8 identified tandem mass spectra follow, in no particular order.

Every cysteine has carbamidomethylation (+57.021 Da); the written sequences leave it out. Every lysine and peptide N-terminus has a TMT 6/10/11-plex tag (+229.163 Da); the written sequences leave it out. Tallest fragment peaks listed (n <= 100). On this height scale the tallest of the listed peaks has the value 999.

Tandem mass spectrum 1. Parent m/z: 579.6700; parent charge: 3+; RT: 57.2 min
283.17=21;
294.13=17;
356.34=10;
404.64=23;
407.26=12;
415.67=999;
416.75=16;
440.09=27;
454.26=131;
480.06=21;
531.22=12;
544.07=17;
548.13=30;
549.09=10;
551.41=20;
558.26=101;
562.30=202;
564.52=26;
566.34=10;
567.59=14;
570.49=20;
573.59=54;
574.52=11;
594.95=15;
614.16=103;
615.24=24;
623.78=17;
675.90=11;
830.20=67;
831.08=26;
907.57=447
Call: GDVLPPVPGQGDK (confidence 90%)
Formula: C72[13C]8H131N17[15N]2O23; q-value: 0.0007; Protein match: Roundabout homolog 2 (Robo2, Q7TPD3); Organism: Mus musculus; Stretches of unproven order: G1-L4, P8-Q10, G11-K13
What each peak is:
| m/z | ion |
|---|---|
| 404.64 | b(6)++ |
| 415.67 | y(6)++ |
| 454.26 | b(7)++ |
| 548.13 | y(3) |
| 549.09 | y(3) isotope |
| 562.30 | y(9)++ |
| 573.59 | parent-H2O+++ |
| 614.16 | b(4) |
| 615.24 | b(4) isotope |
| 830.20 | y(6) |
| 831.08 | y(6) isotope |
| 907.57 | b(7) |

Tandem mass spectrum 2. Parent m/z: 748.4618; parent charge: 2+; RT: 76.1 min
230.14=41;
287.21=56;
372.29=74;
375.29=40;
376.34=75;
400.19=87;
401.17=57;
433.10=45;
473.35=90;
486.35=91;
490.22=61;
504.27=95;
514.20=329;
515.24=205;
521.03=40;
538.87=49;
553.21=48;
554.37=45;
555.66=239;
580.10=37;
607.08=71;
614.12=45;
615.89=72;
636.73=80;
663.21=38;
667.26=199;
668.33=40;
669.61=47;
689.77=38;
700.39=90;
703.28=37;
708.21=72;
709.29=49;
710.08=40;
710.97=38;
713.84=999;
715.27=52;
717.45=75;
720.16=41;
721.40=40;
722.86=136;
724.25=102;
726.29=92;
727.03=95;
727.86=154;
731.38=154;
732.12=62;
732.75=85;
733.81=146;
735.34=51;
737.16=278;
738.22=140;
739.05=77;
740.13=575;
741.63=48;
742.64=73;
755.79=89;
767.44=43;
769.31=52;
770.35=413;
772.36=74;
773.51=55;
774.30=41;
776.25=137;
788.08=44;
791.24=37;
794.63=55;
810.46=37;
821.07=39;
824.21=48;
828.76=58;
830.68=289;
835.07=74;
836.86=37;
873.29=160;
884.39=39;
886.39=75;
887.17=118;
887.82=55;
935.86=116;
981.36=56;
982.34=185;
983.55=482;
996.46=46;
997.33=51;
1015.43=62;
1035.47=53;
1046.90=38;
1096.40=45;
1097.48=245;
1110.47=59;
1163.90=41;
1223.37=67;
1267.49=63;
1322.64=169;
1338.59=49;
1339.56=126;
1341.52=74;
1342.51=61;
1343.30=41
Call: GLNPGTLNILVR (confidence 90%)
Formula: C64[13C]4H119N18[15N]O18; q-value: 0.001; Stretches of unproven order: P4-T6, L7-N8, I9-R12
What each peak is:
| m/z | ion |
|---|---|
| 287.21 | b(1) |
| 372.29 | a(2) |
| 400.19 | b(2) |
| 486.35 | a(3) |
| 514.20 | b(3) |
| 769.31 | b(6) |
| 810.46 | y(7)-H2O |
| 982.34 | y(9) |
| 996.46 | b(8) |

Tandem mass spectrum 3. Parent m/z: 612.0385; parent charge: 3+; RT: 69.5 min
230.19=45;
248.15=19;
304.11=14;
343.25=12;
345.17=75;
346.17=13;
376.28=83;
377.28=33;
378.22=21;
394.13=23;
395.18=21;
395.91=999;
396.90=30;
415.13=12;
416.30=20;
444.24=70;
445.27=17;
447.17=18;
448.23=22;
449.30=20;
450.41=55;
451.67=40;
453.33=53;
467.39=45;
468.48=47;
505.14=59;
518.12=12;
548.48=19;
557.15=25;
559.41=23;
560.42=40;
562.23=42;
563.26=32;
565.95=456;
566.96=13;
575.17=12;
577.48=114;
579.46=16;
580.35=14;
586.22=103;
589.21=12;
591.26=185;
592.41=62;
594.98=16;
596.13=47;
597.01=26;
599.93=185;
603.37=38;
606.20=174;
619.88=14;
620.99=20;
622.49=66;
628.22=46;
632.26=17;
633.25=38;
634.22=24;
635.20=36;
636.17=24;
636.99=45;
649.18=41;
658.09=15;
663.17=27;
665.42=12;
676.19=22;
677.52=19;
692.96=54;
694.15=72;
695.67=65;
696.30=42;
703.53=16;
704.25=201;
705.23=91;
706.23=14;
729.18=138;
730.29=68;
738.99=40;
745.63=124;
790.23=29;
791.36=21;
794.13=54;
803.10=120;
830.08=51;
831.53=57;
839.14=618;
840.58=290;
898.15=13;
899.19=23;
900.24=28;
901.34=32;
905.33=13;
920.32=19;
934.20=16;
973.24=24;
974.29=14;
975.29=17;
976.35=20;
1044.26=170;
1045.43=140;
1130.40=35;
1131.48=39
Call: DVFIPQDGKK (confidence 98%)
Formula: C76[13C]12H143N16[15N]3O22; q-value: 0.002; Protein match: Cysteine--tRNA ligase, cytoplasmic (Cars1, Q9ER72); Organism: Mus musculus; Stretches of unproven order: P5-D7, G8-K9
What each peak is:
| m/z | ion |
|---|---|
| 345.17 | b(1) |
| 376.28 | y(1) |
| 395.91 | y(3)++ |
| 416.30 | a(2) |
| 444.24 | b(2) |
| 445.27 | b(2) isotope |
| 565.95 | y(6)++ |
| 591.26 | b(3) |
| 592.41 | b(3) isotope |
| 606.20 | parent-H2O+++ |
| 622.49 | y(7)++ |
| 704.25 | b(4) |
| 705.23 | b(4) isotope |
| 745.63 | y(9)++ |

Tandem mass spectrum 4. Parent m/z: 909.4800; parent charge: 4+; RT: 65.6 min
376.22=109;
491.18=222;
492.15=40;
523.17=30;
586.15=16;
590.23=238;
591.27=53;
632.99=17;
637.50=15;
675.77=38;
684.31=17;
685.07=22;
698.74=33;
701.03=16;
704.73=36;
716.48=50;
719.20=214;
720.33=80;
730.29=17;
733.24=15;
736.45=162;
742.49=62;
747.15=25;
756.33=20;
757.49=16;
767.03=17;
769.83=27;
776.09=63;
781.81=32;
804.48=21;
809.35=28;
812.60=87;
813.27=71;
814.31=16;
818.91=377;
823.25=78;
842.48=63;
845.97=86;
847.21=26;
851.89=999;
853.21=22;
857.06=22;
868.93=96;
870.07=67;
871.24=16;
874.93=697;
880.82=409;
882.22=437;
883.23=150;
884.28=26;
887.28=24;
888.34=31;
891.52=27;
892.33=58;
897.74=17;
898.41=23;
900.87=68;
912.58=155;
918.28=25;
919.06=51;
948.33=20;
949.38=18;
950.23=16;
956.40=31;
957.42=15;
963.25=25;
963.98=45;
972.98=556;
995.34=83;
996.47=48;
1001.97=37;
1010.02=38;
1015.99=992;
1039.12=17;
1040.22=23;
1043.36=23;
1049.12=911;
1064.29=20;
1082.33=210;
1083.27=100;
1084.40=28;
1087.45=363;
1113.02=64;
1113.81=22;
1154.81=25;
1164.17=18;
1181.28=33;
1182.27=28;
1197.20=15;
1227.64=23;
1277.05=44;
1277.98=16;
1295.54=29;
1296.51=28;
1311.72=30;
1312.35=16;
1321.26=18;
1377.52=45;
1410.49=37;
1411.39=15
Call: ATTEDRNTALETLHQNSITQVSIYEVDK (confidence 99%)
Formula: C150[13C]8H258N40[15N]2O55; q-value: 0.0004; Protein match: Actin-related protein 2/3 complex subunit 1A (Arpc1a, Q9R0Q6); Organism: Mus musculus; Stretches of unproven order: A1-D5, R6-I18, T19-Q20
What each peak is:
| m/z | ion |
|---|---|
| 376.22 | y(1) |
| 491.18 | y(2) |
| 492.15 | y(2) isotope |
| 590.23 | y(3) |
| 719.20 | y(4) |
| 720.33 | y(4) isotope |
| 747.15 | b(5) |
| 818.91 | b(20)+++ |
| 851.89 | b(21)+++ |
| 880.82 | b(22)+++ |
| 882.22 | y(5) |
| 883.23 | y(5) isotope |
| 972.98 | b(24)+++ |
| 995.34 | y(6) |
| 996.47 | y(6) isotope |
| 1015.99 | b(25)+++ |
| 1049.12 | b(26)+++ |
| 1082.33 | y(7) |
| 1083.27 | y(7) isotope |
| 1087.45 | b(27)+++ |
| 1113.02 | b(18)++ |
| 1227.64 | b(20)++ |
| 1277.05 | b(21)++ |
| 1410.49 | y(10) |
| 1411.39 | y(10) isotope |

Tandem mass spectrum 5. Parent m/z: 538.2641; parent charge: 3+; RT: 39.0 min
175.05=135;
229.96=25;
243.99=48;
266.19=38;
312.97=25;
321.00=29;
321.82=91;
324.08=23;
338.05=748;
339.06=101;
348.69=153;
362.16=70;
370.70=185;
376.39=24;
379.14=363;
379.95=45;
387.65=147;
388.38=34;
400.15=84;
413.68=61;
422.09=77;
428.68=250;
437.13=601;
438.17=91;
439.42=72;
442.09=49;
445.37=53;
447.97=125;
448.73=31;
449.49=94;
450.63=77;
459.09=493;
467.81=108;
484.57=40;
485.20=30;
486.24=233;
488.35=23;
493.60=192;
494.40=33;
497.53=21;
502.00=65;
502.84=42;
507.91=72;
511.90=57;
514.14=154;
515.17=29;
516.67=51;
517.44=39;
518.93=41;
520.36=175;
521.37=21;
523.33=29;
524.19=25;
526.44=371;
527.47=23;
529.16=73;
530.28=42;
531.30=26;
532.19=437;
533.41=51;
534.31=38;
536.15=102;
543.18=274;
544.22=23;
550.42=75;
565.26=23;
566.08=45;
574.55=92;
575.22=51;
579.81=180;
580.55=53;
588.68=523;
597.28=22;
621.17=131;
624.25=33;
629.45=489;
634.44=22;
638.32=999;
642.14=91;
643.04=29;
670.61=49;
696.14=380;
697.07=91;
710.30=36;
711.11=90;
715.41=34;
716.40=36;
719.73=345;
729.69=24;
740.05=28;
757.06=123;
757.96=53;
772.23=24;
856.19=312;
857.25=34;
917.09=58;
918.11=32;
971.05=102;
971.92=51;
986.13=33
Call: GLNQDCCVVYR (confidence 99%)
Formula: C64[13C]4H110N19[15N]O21S2; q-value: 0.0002; Protein match: Serine/threonine-protein kinase A-Raf (Araf, P04627); Organism: Mus musculus; Stretches of unproven order: G1-L2
What each peak is:
| m/z | ion |
|---|---|
| 175.05 | y(1) |
| 338.05 | y(2) |
| 348.69 | y(5)++ |
| 379.14 | b(5)++ |
| 400.15 | b(2) |
| 428.68 | y(6)++ |
| 437.13 | y(3) |
| 438.17 | y(3) isotope |
| 459.09 | b(6)++ |
| 486.24 | y(7)++ or a(3) |
| 514.14 | b(3) |
| 515.17 | b(3) isotope |
| 532.19 | parent-H2O+++ |
| 536.15 | y(4) |
| 579.81 | b(8)-H2O++ |
| 588.68 | b(8)++ |
| 629.45 | b(9)-H2O++ |
| 638.32 | b(9)++ |
| 642.14 | b(4) |
| 643.04 | b(4) isotope |
| 696.14 | y(5) |
| 697.07 | y(5) isotope |
| 719.73 | b(10)++ |
| 856.19 | y(6) |
| 857.25 | y(6) isotope |

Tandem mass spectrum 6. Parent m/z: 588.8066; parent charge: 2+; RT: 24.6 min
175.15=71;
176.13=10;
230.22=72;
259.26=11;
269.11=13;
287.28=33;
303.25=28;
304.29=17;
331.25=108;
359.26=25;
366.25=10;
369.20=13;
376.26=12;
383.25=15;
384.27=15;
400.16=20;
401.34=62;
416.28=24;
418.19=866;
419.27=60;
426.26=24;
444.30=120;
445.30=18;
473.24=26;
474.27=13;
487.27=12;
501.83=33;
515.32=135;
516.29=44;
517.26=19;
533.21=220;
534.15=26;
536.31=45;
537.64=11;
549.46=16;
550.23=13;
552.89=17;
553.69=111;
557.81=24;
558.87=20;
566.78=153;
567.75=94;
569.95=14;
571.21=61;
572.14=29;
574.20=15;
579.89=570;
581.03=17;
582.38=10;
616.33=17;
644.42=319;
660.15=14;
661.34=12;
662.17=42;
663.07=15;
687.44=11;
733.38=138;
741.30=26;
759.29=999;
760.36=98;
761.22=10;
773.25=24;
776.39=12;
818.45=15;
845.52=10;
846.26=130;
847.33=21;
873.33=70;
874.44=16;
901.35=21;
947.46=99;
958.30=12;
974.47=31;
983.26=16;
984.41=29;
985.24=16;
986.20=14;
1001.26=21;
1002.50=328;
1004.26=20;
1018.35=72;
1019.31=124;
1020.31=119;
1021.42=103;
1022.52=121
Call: TIAEDNER (confidence 99%)
Formula: C45[13C]4H82N13[15N]O19; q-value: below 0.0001; Protein match: Dystonin (Dst, Q91ZU6); Organism: Mus musculus; Stretches of unproven order: none
What each peak is:
| m/z | ion |
|---|---|
| 175.15 | y(1) |
| 303.25 | a(1) |
| 331.25 | b(1) |
| 416.28 | a(2) |
| 418.19 | y(3) |
| 419.27 | y(3) isotope |
| 426.26 | b(2)-H2O |
| 444.30 | b(2) |
| 445.30 | b(2) isotope |
| 515.32 | b(3) |
| 533.21 | y(4) |
| 534.15 | y(4) isotope |
| 579.89 | parent-H2O++ |
| 644.42 | b(4) |
| 662.17 | y(5) |
| 663.07 | y(5) isotope |
| 733.38 | y(6) |
| 741.30 | b(5)-H2O |
| 759.29 | b(5) |
| 760.36 | b(5) isotope |
| 846.26 | y(7) |
| 847.33 | y(7) isotope |
| 873.33 | b(6) |
| 874.44 | b(6) isotope |
| 974.47 | a(7) |
| 984.41 | b(7)-H2O |
| 985.24 | b(7)-H2O isotope |
| 1002.50 | b(7) |

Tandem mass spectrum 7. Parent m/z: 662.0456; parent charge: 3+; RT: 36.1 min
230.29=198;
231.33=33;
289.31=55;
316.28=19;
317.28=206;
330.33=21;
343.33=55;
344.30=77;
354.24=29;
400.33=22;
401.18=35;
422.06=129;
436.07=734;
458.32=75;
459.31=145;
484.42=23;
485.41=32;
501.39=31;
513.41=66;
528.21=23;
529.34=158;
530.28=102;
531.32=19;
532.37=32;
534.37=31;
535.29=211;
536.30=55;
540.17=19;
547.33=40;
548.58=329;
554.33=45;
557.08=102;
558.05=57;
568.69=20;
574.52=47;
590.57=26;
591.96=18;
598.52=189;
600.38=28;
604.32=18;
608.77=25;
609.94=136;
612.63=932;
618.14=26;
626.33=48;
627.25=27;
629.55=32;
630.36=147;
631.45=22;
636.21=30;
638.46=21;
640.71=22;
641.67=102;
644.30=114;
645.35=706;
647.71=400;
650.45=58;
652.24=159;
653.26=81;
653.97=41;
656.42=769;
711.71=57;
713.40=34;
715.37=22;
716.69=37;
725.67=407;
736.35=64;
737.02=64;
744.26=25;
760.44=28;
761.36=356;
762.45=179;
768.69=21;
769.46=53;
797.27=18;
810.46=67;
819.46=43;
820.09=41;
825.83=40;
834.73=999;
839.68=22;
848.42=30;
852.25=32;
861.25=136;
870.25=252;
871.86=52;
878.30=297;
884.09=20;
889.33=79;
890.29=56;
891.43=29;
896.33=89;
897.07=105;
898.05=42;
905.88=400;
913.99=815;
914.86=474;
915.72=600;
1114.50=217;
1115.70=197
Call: SPVKPQQPESTTAR (confidence 99%)
Formula: C80[13C]8H148N22[15N]2O27; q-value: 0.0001; Protein match: HEAT repeat-containing protein 6 (Heatr6, Q6P1G0); Organism: Mus musculus; Stretches of unproven order: P2-V3, P5-Q6, P8-E9, S10-T11
What each peak is:
| m/z | ion |
|---|---|
| 317.28 | b(1) |
| 436.07 | b(4)++ |
| 513.41 | b(3) |
| 535.29 | y(5) |
| 536.30 | y(5) isotope |
| 548.58 | b(6)++ |
| 612.63 | b(7)++ |
| 656.42 | parent-H2O+++ |
| 725.67 | b(9)++ |
| 736.35 | y(11)++ |
| 761.36 | y(7) |
| 762.45 | y(7) isotope |
| 819.46 | b(11)++ |
| 834.73 | y(13)++ |
| 870.25 | b(12)++ |
| 889.33 | y(8) |
| 890.29 | y(8) isotope |
| 905.88 | b(13)++ |
| 1114.50 | y(10) |

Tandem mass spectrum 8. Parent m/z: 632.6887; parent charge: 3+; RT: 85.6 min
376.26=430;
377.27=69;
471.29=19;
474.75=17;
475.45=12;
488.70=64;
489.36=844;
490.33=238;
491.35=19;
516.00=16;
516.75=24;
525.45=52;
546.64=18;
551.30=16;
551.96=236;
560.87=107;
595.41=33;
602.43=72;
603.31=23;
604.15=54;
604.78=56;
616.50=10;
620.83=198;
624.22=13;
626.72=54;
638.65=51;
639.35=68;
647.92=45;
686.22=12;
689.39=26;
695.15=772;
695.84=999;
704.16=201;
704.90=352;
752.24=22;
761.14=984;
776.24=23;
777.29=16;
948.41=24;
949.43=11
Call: GVSCSEVTASSLIK (confidence 90%)
Formula: C75[13C]8H144N18[15N]2O27S; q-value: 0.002; Protein match: Beta-adducin (Add2, Q9QYB8); Organism: Mus musculus; Stretches of unproven order: G1-V7
What each peak is:
| m/z | ion |
|---|---|
| 376.26 | y(1) |
| 377.27 | y(1) isotope |
| 489.36 | y(2) |
| 490.33 | y(2) isotope |
| 525.45 | b(8)++ |
| 551.96 | b(9)-H2O++ |
| 560.87 | b(9)++ |
| 595.41 | b(10)-H2O++ |
| 602.43 | y(3) |
| 603.31 | y(3) isotope |
| 647.92 | b(11)++ |
| 689.39 | y(4) |
| 704.16 | b(12)++ or y(11)-NH3++ |
| 761.14 | b(13)++ |
| 948.41 | b(7) |
| 949.43 | b(7) isotope |

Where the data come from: Species: Mus musculus. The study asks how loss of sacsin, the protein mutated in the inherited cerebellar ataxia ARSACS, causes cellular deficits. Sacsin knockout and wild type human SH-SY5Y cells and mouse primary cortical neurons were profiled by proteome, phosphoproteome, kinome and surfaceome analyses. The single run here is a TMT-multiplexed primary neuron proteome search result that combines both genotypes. For digestion, trypsin was used. Which fragmentation method? CID. MS2 resolution: low (0.5 m/z tolerance).